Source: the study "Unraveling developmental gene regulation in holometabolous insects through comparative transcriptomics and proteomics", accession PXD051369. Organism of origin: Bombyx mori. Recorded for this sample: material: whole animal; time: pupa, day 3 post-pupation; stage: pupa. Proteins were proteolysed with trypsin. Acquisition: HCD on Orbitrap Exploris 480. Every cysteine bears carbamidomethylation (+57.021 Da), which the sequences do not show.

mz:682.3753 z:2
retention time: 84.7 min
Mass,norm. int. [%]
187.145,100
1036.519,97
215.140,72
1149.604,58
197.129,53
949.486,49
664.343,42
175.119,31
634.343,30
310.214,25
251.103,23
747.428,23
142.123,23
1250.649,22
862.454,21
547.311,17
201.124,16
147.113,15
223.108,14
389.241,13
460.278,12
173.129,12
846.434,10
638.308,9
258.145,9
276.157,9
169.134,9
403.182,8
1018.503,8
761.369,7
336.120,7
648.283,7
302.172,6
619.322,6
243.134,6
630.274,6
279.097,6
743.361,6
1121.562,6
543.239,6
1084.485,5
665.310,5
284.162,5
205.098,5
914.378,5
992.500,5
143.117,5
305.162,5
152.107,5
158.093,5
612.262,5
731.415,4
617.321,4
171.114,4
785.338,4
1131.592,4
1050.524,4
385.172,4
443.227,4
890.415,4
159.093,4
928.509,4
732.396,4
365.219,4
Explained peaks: 147.11 y1 | 173.13 int. LS-CO | 187.15 a2 | 197.13 b2-H2O | 201.12 int. LS | 215.14 b2 | 243.13 int. LE | 258.15 y2-H2O | 276.16 y2 | 284.16 int. TLS-H2O | 302.17 int. TLS | 310.21 b3-H2O | 389.24 y3 | 403.18 int. LSSD | 460.28 y4 | 547.31 y5 | 617.32 b6 | 634.34 y6 | 747.43 y7 | 862.45 y8 | 949.49 y9 | 1018.50 y10-H2O | 1036.52 y10 | 1131.59 y11-H2O | 1149.60 y11 | 1250.65 y12
Candidates:
1. ITLSSDLSSALEK, probability 0.90
Modifications: none; Monoisotopic mass: 1362.7242 Da; Precursor mass error: +8.7 ppm; Intensity explained: 69%; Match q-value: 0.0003; Protein match: Hemolymph juvenile hormone binding protein (hJHBP, Q9U556); Protein positions: 177-189; Organism: Bombyx mori; Neutral mass: 1362.736 Da; Order not shown by the fragments: none
Another precursor seems to contribute: DYGLECEMFAK, charge 2, m/z 681.79; its peaks: 279.10 b2 | 336.12 b3 | 365.22 y3 | 785.34 y6 | 914.38 y7 | 1084.49 y9